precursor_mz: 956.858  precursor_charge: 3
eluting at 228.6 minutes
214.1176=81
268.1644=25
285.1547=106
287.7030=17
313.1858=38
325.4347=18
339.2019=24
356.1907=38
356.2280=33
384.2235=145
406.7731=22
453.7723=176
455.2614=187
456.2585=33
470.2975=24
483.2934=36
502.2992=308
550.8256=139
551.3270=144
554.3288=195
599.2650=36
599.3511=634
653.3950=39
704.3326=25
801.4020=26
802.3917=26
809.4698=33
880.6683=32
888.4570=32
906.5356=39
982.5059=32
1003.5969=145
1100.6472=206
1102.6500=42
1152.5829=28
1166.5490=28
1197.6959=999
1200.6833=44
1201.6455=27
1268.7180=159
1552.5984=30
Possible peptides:
1) AAAAVAVVESMVTATEVAPPPPPVEVPIR | probable
Chemical formula: C129H214N32O39S; Calculated mass: 2867.5467 Da; Protein match: Chromodomain-helicase-DNA-binding protein 4 (CHD4, Q14839); Residues: 230-258; Taxon: Homo sapiens; Precursor neutral mass: 2867.552 Da; Order not shown by the fragments: E9-A18, P22-R29
Fragment ions: {"214.1176": "b3+", "268.1644": "internal-VAP", "285.1547": "b4+", "313.1858": "internal-AAAV", "356.2280": "a5+", "384.2235": "b5+", "453.7723": "y8++", "455.2614": "b6+", "502.2992": "y9++", "550.8256": "y10++", "551.3270": "y10++ 13C", "554.3288": "b7+", "599.3511": "y11++", "653.3950": "b8+", "906.5356": "y8+", "982.5059": "b11-H2O+", "1003.5969": "y9+", "1100.6472": "y10+", "1197.6959": "y11+"}

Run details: Organism(s): Homo sapiens. The technique used to fragment the peptides was HCD.